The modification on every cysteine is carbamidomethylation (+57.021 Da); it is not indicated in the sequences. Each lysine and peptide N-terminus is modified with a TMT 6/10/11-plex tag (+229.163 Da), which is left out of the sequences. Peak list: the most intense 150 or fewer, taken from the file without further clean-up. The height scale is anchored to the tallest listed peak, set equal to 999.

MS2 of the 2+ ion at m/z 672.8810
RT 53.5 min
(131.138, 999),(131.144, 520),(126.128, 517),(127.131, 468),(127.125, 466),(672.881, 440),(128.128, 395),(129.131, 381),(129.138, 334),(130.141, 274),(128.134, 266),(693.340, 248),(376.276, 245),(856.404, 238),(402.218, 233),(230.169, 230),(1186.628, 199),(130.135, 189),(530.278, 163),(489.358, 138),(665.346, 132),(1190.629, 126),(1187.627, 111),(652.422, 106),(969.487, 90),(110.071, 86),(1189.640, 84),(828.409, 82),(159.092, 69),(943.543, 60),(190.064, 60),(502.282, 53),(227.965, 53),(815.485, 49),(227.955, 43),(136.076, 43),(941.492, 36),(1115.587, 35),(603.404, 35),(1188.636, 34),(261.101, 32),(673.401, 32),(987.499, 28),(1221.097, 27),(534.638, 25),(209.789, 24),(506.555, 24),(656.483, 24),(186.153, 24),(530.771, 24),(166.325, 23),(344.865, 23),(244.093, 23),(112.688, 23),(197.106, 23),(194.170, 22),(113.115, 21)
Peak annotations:
126.128  tag reporter
127.125  tag reporter
127.131  tag reporter
128.128  tag reporter
128.134  tag reporter
129.131  tag reporter
129.138  tag reporter
130.135  tag reporter
130.141  tag reporter
131.138  tag reporter
131.144  tag reporter
136.076  immonium Y
230.169  tag ion
244.093  int. DQ
376.276  y1
402.218  b2
489.358  y2
502.282  a3
530.278  b3
652.422  y3
665.346  a4
672.881  p++
693.340  b4
815.485  y4
828.409  a5
856.404  b5
941.492  a6
943.543  y5
969.487  b6
Peptide: GDQYYIK (almost certain, 99%)
PTMs: only the fixed ones; Formula: C57[13C]8H99N11[15N]2O17; Precursor mass error: -1.2 ppm; Bond coverage: 5 of 6; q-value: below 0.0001; Observed mass: 1343.747 Da

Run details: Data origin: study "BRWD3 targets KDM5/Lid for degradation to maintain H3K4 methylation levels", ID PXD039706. Sampled organism(s): Drosophila melanogaster. Sample conditions: material: embryos; time: 18-24 h after egg laying; extract: anti-HA immunoprecipitation; mixed conditions: BRWD3-HA IP and Oregon-R control IP, 3 replicates each. The protein sample was treated with trypsin for digestion. Run on Orbitrap Fusion, fragmented with HCD.